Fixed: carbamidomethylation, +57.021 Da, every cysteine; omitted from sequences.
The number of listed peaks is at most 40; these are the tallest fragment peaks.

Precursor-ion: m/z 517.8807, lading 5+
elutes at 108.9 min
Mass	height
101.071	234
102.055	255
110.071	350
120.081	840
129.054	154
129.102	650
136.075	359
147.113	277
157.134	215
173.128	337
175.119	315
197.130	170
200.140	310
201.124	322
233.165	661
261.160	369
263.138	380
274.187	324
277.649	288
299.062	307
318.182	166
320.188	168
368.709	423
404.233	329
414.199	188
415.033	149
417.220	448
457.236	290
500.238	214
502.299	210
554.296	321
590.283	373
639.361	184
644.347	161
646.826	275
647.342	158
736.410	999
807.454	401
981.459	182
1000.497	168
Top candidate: AKQEPLTVFHSALENIAPHVEVR 0.90
Calculated mass: 2584.3762 Da
Explained intensity: 56%
Cleavages seen: 9 of 22
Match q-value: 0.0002
Source protein: Small ribosomal subunit protein uS7 (rpsG, Q1MIE5)
Protein's organism: Rhizobium johnstonii
Measured neutral mass: 2584.367 Da
Order not fixed by the main ion series: A1-K2, Q3-E4, L6-I16, V20-E21
Fragment annotation: 175.119 = y1 | 274.187 = y2 | 502.299 = y4 | 639.361 = y5 | 320.188 = y5^2 | 736.410 = y6 | 368.709 = y6^2 | 807.454 = y7 | 404.233 = y7^2 | 200.140 = b2 | 457.236 = b4 | 554.296 = b5 | 277.649 = b5^2 | 646.826 = b12-NH3^2 | 173.128 = int TV-CO | 201.124 = int TV | 101.071 = imm. Q | 102.055 = imm. E | 110.071 = imm. H | 120.081 = imm. F

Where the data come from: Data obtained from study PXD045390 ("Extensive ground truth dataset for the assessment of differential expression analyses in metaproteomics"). Enzymatic digestion was performed using trypsin. The instrument was Orbitrap Exploris 480, and the fragmentation method was HCD.